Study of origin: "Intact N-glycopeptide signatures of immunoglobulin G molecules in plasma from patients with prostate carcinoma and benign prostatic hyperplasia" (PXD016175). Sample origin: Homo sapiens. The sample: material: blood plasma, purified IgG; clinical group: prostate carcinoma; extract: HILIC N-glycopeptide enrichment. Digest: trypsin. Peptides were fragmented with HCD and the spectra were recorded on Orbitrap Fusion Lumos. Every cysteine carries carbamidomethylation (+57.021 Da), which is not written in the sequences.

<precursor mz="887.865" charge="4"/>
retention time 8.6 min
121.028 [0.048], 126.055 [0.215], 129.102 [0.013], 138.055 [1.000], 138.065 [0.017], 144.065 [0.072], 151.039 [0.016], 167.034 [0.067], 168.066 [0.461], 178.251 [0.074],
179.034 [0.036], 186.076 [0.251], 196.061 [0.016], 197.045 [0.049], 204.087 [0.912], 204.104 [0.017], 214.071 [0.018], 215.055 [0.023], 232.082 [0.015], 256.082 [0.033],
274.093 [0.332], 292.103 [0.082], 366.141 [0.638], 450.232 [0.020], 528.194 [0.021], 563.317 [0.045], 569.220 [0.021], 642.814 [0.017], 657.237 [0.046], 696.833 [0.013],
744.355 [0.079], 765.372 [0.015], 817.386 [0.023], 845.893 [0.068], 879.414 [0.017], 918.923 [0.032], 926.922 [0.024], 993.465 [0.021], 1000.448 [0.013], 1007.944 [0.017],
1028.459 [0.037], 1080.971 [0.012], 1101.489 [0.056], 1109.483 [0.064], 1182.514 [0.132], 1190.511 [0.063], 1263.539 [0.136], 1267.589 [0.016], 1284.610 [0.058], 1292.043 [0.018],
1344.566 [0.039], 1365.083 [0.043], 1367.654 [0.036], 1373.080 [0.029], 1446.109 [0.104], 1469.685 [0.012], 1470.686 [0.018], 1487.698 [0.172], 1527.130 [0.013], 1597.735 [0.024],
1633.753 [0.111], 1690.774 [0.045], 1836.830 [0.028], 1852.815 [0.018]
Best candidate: YKN(HexNAc5Hex5Fuc1NeuAc1)NSDISSTR selected as M+1
ID confidence: strong
Calculated monoisotopic mass: 3546.4249 Da; Backbone bonds with an ion: 5 of 10; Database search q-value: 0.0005; From protein: Immunoglobulin heavy constant mu (IGHM, P01871); Residues: 44-54; Organism: Homo sapiens; Neutral mass: 3547.431 Da (M+1 peak)
Explained peaks:
450.232 → y4
563.317 → y5
765.372 → y7
879.414 → y8
993.465 → y9
817.386 → b7-H2O
138.055 → HexNAc fragment
144.065 → HexNAc fragment
168.066 → HexNAc-2H2O
186.076 → HexNAc-H2O
204.087 → HexNAc
274.093 → NeuAc-H2O
292.103 → NeuAc
366.141 → HexHexNAc
528.194 → Hex2HexNAc
642.814 → Y0 2+
657.237 → HexHexNAcNeuAc
744.355 → Y1 2+
845.893 → Y2 2+
918.923 → Y2+Fuc 2+
926.922 → Y3 2+
1007.944 → Y4 2+
1284.610 → Y0
1487.698 → Y1
1633.753 → Y1+Fuc
1690.774 → Y2
1836.830 → Y2+Fuc
1852.815 → Y3